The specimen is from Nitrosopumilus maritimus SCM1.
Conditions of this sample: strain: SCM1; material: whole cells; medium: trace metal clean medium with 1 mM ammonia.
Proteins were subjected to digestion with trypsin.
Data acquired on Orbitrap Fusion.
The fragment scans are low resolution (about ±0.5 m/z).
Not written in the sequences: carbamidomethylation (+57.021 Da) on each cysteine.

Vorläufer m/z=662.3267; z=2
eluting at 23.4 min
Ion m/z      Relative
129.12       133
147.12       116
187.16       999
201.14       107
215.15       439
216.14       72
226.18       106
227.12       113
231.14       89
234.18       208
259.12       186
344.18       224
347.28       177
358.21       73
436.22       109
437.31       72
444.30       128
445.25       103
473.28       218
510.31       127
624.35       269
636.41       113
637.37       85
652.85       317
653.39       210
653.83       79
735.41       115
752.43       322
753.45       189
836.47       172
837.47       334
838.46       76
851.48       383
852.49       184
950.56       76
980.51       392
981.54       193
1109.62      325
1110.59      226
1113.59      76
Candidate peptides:
* DVEEVQNYLSK (0.99)
Modified residues: none | Explained intensity: 70% | Bonds covered: 9 of 10 | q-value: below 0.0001 | Source protein: Tryptophan synthase beta chain (trpB, A9A2A0) | Protein positions: 381-391 | Observed mass: 1322.639 Da
Explained peaks:
129.12,y1-H2O+
147.12,y1+
187.16,a2+
215.15,b2+
234.18,y2+
344.18,b3+
347.28,y3+
473.28,b4+
510.31,y4+
624.35,y5+
652.85,parent-H2O++
735.41,y6-NH3+
752.43,y6+
753.45,y6+ isotope
851.48,y7+
852.49,y7+ isotope
980.51,y8+
981.54,y8+ isotope
1109.62,y9+
1110.59,y9+ isotope